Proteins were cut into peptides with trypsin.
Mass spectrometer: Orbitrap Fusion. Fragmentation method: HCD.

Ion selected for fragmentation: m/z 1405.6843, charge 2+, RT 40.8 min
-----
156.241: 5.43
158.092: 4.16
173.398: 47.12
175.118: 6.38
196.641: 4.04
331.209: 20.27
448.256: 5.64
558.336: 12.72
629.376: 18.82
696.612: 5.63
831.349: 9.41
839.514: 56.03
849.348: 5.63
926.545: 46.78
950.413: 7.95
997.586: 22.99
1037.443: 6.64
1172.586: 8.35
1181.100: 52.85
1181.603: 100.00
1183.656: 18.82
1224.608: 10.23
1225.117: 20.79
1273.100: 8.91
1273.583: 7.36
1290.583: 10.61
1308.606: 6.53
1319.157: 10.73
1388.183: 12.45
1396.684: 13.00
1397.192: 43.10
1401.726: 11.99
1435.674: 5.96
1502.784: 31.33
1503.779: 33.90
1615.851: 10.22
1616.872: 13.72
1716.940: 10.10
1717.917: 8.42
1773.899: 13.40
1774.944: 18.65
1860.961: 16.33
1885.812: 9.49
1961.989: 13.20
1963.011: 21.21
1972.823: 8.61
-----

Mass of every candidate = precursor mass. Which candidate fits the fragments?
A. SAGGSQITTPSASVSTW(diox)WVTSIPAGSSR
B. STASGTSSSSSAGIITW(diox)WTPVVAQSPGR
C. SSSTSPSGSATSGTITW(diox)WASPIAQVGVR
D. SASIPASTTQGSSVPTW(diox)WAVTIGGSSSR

The answer is C.

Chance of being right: 90%
Assigned peaks: 1181.603 [y23++ iso1] | 839.514 [y8] | 1181.100 [y23++] | 926.545 [y9] | 1397.192 [parent-NH3++] | 1503.779 [y13 iso1] | 1502.784 [y13] | 997.586 [y10] | 1225.117 [y24++ iso1] | 331.209 [y3] | 629.376 [y6] | 1183.656 [y11] | 1860.961 [y17] | 1773.899 [y16] | 1961.989 [y18] | 1396.684 [parent-H2O++] | 558.336 [y5] | 1401.726 [y12] | 1290.583 [b15-H2O] | 1224.608 [y24++] | 1615.851 [y14] | 1716.940 [y15] | 831.349 [b10-H2O] | 1172.586 [y23-NH3++] | 950.413 [b11] | 1037.443 [b12] | 1308.606 [b15] | 175.118 [y1] | 849.348 [b10] | 158.092 [y1-NH3]